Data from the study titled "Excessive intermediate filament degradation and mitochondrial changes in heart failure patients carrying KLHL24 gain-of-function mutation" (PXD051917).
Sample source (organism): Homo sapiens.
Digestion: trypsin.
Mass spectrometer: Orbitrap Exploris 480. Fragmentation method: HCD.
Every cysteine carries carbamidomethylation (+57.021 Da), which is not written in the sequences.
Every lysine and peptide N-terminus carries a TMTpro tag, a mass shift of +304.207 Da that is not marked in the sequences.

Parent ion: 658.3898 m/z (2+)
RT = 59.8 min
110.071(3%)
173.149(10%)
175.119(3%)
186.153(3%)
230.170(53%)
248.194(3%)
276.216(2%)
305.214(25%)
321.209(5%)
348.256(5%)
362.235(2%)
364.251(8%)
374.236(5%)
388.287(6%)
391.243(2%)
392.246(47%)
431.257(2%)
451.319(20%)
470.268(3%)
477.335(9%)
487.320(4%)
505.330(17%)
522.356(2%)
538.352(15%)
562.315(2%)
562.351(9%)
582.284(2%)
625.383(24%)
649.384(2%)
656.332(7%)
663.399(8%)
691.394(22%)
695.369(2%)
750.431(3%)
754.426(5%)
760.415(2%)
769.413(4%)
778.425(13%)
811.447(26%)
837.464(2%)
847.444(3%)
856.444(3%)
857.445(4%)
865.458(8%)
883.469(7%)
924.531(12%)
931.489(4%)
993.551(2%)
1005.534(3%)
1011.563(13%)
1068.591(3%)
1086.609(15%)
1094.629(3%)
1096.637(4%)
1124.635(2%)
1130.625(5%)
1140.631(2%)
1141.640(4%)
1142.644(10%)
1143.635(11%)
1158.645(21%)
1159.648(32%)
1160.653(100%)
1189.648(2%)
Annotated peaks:
- tag ion, 305.214
- a1, 364.251
- b1, 392.246
- y1, 451.319
- a2, 477.335
- b2-H2O, 487.320
- b2, 505.330
- y2, 538.352
- b3, 562.351
- y3, 625.383
- parent-H2O^2, 649.384
- a4, 663.399
- b4, 691.394
- a5, 750.431
- y4, 754.426
- b5-H2O, 760.415
- b5, 778.425
- y5, 811.447
- a6, 837.464
- b6-H2O, 847.444
- b6, 865.458
- y6, 924.531
Call: SIGESSK - 70%; alternatively SLGESSK - 25%